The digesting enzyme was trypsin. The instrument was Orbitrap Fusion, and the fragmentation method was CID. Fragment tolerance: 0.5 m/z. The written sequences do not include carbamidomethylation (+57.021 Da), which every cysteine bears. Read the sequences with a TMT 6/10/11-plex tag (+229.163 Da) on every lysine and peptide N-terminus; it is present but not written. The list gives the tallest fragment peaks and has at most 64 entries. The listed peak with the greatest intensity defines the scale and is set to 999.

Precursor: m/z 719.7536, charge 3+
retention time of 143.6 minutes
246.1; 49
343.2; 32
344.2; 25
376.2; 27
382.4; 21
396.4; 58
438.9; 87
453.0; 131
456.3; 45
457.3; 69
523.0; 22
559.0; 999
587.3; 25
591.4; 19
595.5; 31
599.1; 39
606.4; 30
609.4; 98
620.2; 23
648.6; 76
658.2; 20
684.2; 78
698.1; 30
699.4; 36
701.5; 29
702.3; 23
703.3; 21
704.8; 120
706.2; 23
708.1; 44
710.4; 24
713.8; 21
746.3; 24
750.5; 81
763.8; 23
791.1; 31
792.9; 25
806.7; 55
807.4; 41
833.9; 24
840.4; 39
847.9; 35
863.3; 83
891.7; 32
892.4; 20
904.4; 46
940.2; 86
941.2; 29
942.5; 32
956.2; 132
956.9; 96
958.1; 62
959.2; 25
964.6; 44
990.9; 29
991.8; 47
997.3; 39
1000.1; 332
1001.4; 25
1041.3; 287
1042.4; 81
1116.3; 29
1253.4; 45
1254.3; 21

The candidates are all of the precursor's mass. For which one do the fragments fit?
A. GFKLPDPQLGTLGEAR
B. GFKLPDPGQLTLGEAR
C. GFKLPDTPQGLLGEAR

Option C. Matching b and y ions: 17 for A, 16 for B and 20 for C.

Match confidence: confident
What each peak is: y2 246.1, y6 658.2, y9 940.2, y10 1041.3, y12 1253.4, b4 904.4, b4++ 453.0, b5 1001.4, b6++ 559.0, b7++ 609.4, b10++ 750.5, b11++ 806.7, b12++ 863.3, b14++ 956.2, b15++ 991.8, y7-NH3 698.1, y9 M+1 941.2, y10 M+1 1042.4, y12 M+1 1254.3